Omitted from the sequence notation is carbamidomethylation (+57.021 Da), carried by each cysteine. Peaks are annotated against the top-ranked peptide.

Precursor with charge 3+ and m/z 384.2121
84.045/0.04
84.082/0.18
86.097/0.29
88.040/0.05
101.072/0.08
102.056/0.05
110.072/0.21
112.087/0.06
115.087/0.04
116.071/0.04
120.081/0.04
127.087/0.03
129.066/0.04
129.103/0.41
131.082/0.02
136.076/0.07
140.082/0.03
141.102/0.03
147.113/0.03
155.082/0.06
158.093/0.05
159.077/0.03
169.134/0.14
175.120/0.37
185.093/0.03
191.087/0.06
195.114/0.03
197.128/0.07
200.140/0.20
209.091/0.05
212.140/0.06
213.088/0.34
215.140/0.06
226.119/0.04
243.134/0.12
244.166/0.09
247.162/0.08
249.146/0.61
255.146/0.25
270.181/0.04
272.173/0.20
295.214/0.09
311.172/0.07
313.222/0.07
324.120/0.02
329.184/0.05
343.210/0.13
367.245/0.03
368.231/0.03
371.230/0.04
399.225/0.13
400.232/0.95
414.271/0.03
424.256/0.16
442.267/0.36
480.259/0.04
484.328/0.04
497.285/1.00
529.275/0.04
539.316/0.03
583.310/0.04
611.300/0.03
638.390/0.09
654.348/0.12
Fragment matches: y_1 (175.12), y_2 (272.17), y_3 (343.21), y_4 (400.23), y_5 (497.29), y_5^2 (249.15), b_2 (200.14), b_3 (313.22), b_4 (442.27), b_5 (539.32), b_6 (654.35), y_1-NH3 (158.09), y_2-NH3 (255.15), y_5-NH3 (480.26), b_3-H2O (295.21), b_4-H2O (424.26), a_4 (414.27), GA-CO internal (101.07), PG-CO internal (127.09), GA internal (129.07), PG internal (155.08), PD-CO internal (185.09), PD internal (213.09), IE-CO internal (215.14), PGA internal (226.12), IE internal (243.13), KIE internal (371.23), imm E-H2O (84.05), imm K-NH3 (84.08), imm L/I (86.10), imm D (88.04), imm E (102.06), imm R-NH3 (112.09)
Top hit: AKIEPDPGAPR (99%)
Mods: none
Elemental formula: C50H83N15O16
Calculated monoisotopic mass: 1149.6142 Da
Intensity explained: 74%
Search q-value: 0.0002
Species: Streptomyces rimosus
Neutral mass: 1149.614 Da
Order not fixed by the main ion series: A1-K2

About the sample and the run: Source species: Streptomyces rimosus subsp. rimosus. Sample details: material: cells. Proteins were proteolysed with trypsin. Instrument of acquisition: Q Exactive HF. Peaks come from MaxQuant's processed lists, in which most multiply charged fragments are given as 1+.